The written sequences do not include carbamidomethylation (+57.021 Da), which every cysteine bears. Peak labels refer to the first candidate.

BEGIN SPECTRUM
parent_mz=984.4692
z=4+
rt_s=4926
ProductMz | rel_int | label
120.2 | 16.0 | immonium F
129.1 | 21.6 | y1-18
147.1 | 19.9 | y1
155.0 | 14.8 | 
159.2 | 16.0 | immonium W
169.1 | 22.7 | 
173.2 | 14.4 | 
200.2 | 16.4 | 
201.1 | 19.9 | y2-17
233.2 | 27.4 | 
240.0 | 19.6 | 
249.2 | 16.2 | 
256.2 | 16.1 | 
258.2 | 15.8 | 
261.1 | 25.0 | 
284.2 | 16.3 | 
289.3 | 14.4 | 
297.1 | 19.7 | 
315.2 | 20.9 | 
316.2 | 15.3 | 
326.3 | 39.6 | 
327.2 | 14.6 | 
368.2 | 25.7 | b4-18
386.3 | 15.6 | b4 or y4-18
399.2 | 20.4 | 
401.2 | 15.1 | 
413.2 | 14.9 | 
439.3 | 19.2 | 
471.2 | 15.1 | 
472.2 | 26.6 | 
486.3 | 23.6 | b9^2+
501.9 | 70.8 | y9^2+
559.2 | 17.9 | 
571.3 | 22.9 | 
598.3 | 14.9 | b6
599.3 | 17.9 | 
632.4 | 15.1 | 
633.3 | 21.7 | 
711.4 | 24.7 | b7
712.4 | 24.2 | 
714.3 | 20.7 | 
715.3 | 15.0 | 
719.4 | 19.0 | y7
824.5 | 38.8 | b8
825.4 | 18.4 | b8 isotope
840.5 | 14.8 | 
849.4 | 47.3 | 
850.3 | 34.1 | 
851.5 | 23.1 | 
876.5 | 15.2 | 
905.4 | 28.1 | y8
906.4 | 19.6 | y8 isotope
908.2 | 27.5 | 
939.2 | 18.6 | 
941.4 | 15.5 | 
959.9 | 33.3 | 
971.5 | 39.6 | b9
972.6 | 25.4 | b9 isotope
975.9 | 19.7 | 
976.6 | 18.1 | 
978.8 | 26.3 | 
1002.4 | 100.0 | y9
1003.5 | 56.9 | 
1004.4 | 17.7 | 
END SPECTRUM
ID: KGVTPDIIM(+15.99)PTGNEETETGEKFEDNALPWDSIDAAK [90%]
Mods: oxidation on M9
Chemical formula: C170H264N42O63S
Calculated monoisotopic mass: 3933.8466 Da
Matched intensity: 37%
Bond coverage: 8 of 35
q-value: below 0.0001
Precursor neutral mass: 3933.848 Da

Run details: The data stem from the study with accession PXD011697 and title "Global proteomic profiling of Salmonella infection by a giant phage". organism=Salmonella phage SPN3US. The sample: material: cells; medium: M9CA medium with glucose. Digest: trypsin. Acquired on Orbitrap Fusion Lumos. Fragment tolerance: 0.5 m/z.